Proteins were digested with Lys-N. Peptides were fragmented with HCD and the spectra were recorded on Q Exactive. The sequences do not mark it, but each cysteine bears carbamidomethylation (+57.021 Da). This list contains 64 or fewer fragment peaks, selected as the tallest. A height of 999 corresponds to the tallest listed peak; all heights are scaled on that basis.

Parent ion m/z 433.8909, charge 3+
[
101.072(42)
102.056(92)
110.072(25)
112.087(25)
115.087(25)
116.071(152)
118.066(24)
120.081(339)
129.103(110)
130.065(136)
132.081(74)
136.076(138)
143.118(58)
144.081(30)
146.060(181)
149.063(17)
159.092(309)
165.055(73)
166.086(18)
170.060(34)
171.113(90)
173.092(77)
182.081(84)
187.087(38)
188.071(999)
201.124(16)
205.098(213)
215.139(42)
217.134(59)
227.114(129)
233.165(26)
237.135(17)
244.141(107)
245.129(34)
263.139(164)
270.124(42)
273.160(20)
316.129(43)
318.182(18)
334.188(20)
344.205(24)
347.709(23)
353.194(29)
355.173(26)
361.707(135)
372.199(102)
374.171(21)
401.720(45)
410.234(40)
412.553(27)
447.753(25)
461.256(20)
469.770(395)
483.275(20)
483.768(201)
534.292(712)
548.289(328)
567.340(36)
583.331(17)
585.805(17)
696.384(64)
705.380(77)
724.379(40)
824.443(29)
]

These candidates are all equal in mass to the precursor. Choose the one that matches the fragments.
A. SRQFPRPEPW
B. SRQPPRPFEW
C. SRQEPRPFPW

Which one? B, SRQPPRPFEW. Matched b and y ions per candidate: 4 for A, 7 for B and 4 for C.

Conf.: near certain, 99%
Fragment annotation:
101.072: immonium Q
102.056: immonium E
112.087: immonium R-NH3
120.081: immonium F
159.092: immonium W
187.087: y1-H2O+
205.098: y1+
227.114: b2-NH3+
244.141: b2+
316.129: y2-H2O+
344.205: a3+
353.194: b6-NH3++
355.173: b3-NH3+
361.707: b6++
372.199: b3+
374.171: internal-PFE
401.720: b7-NH3++
410.234: b7++
483.768: b8++
548.289: b9++
705.380: b6-NH3+
724.379: internal-PPRPFE